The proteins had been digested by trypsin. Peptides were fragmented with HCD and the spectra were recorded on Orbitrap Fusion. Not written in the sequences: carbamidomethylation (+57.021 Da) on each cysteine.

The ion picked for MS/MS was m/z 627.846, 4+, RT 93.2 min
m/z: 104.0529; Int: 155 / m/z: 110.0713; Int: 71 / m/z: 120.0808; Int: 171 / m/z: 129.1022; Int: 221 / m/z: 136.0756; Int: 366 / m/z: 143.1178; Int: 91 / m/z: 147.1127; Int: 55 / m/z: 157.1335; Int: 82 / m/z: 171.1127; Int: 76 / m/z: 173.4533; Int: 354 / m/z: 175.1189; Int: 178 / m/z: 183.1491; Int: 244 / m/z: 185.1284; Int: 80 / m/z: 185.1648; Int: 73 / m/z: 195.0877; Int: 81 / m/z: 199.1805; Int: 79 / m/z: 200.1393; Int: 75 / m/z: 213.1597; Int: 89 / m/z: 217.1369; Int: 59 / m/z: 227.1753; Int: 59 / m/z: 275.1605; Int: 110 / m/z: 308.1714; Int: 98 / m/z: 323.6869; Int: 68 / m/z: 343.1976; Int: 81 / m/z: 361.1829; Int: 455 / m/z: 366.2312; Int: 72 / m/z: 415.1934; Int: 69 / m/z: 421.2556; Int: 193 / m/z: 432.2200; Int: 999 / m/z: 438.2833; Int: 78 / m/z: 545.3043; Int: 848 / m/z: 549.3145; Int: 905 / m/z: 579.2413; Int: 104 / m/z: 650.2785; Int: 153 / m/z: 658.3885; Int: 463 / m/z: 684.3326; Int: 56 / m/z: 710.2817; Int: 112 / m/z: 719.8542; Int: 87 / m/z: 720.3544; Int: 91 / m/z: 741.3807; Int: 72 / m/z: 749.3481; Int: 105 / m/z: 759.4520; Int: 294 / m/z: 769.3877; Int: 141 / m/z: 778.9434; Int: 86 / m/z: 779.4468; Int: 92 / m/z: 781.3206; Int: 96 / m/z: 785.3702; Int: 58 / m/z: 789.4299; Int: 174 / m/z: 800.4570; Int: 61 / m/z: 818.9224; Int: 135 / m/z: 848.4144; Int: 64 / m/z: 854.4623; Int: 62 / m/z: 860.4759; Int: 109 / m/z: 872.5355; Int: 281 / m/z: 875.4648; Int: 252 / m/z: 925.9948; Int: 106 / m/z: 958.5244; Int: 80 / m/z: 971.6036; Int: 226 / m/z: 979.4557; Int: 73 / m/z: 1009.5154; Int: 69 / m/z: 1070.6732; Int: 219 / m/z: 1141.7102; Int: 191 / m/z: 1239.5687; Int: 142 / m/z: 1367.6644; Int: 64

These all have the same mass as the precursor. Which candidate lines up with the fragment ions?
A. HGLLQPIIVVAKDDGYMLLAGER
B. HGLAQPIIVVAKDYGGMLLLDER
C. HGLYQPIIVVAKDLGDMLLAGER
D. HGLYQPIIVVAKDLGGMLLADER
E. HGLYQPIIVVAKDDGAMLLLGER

Chosen: A (HGLLQPIIVVAKDDGYMLLAGER). Matched b and y ions per candidate: 28 for A, 3 for B, 10 for C, 3 for D and 4 for E.

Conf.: 99%
Ion assignments: 104.0529 is immonium M, 110.0713 is immonium H, 136.0756 is immonium Y, 143.1178 is int. GL-CO, 157.1335 is int. LA-CO, 171.1127 is int. GL, 175.1189 is y1, 185.1284 is int. LA, 185.1648 is int. IV-CO, 195.0877 is b2, 199.1805 is int. LL-CO, 200.1393 is int. AK, 213.1597 is int. IV, 227.1753 is int. LL, 275.1605 is b5^2, 308.1714 is b3, 323.6869 is b6^2, 361.1829 is y3, 415.1934 is y4-NH3, 421.2556 is b4, 432.2200 is y4, 545.3043 is y5, 549.3145 is b5, 658.3885 is y6, 684.3326 is y12^2, 719.8542 is y13^2, 720.3544 is y13^2 isotope, 759.4520 is b7, 769.3877 is y14^2, 778.9434 is b15^2, 779.4468 is b15^2 isotope, 789.4299 is y7, 818.9224 is y15^2, 860.4759 is b16^2, 872.5355 is b8, 875.4648 is y16^2, 925.9948 is b17^2, 971.6036 is b9, 1009.5154 is y9, 1070.6732 is b10, 1141.7102 is b11, 1239.5687 is y11, 1367.6644 is y12